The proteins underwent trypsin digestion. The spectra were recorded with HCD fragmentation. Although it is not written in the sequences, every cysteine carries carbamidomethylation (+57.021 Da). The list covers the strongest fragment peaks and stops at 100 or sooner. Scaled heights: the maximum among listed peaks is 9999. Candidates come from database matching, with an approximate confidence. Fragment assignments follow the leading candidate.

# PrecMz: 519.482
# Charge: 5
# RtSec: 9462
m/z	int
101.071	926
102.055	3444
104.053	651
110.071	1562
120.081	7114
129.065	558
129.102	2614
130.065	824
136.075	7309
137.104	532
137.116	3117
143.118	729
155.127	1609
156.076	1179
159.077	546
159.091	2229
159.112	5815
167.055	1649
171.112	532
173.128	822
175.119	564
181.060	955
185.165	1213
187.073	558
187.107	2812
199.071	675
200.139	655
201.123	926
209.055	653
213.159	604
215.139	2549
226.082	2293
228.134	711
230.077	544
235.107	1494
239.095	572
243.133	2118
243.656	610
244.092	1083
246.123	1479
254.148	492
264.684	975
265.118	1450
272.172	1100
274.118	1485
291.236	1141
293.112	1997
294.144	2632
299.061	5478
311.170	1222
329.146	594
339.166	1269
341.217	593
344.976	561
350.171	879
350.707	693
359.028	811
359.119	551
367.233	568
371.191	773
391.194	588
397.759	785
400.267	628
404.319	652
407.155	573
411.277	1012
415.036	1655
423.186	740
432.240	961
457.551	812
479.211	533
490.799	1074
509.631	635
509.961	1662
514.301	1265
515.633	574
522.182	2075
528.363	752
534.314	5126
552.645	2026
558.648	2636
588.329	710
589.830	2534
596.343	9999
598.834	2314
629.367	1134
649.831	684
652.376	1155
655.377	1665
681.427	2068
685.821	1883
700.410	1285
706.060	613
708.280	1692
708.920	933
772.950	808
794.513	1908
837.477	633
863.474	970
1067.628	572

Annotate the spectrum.
y15^3 596.34, immonium Y 136.08, a2 159.11, immonium E 102.06, b2 187.11, y14^3 558.65, internal YEND 522.18, b6 708.28, y6 700.41, y11^2 652.38, y16^3 629.37, y2 272.17, y4^2 264.68, y7 863.47, y7^2 432.24, y12^2 708.92, immonium Q 101.07, b3 350.17, y13^2 772.95, internal LEQ 371.19, y4 528.36, y10^2 588.33, y6^2 350.71, y14^2 837.48, y3 400.27, internal NDV 329.15, y13^3 515.63, internal YEN 407.16, y1 175.12, internal END 359.12, b4 479.21

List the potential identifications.
SVYENDVLEQLKQALYGDKKPR
Estimated confidence: 99%

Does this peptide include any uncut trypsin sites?
2, located after K12 and K19.

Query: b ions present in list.
b2, b3, b4 and b6.

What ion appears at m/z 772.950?
m/z 772.950 is identified as y13^2, representing the last 13 residues (QLKQALYGDKKPR), charge 2+.

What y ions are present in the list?
y1, y2, y3, y4, y6, y7, y10, y11, y12, y13, y14, y15 and y16.